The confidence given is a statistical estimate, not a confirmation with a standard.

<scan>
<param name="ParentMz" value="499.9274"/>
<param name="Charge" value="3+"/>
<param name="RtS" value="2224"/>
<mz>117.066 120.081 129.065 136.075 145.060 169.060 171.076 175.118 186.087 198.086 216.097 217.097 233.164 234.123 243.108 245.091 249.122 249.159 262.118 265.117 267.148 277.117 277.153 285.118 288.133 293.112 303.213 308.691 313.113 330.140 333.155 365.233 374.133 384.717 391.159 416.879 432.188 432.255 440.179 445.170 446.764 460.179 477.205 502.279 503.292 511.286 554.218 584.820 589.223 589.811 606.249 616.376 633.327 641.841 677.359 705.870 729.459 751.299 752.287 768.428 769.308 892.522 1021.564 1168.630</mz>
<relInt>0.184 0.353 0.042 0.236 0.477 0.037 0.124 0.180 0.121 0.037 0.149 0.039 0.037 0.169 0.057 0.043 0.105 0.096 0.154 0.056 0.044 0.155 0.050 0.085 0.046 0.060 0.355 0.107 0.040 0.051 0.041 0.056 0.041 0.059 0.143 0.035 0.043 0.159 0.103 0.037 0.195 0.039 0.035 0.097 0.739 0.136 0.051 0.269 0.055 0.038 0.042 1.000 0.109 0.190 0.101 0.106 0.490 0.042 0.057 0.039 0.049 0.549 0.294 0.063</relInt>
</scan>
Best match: SGANFEYIIAEKR - high, 99%
Mods: none
Chemical formula: C67H104N18O21
Monoisotopic mass: 1496.7623 Da
Precursor mass error: -1.3 ppm
Matched intensity: 91%
Order not shown by the fragments: none
Explained peaks:
mz,ion
175.118,y1
303.213,y2
432.255,y3
503.292,y4
616.376,y5
308.691,y5++
729.459,y6
365.233,y6++
892.522,y7
446.764,y7++
1021.564,y8
511.286,y8++
1168.630,y9
584.820,y9++
641.841,y10++
677.359,y11++
705.870,y12++
145.060,b2
216.097,b3
330.140,b4
477.205,b5
606.249,b6
769.308,b7
502.279,y8-H2O++
633.327,y10-NH3++
198.086,b3-H2O
313.113,b4-NH3
460.179,b5-NH3
589.223,b6-NH3
751.299,b7-H2O
752.287,b7-NH3
117.066,a2
129.065,int GA
186.087,int AN
234.123,int NF-CO
243.108,int GAN
249.122,int FE-CO
249.159,int YI-CO
262.118,int NF
265.117,int EY-CO
277.117,int FE
277.153,int YI
293.112,int EY
333.155,int ANF
391.159,int NFE
440.179,int FEY
120.081,Imm-F
136.075,Imm-Y

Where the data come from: Origin (species): Homo sapiens. The technique used to fragment the peptides was HCD.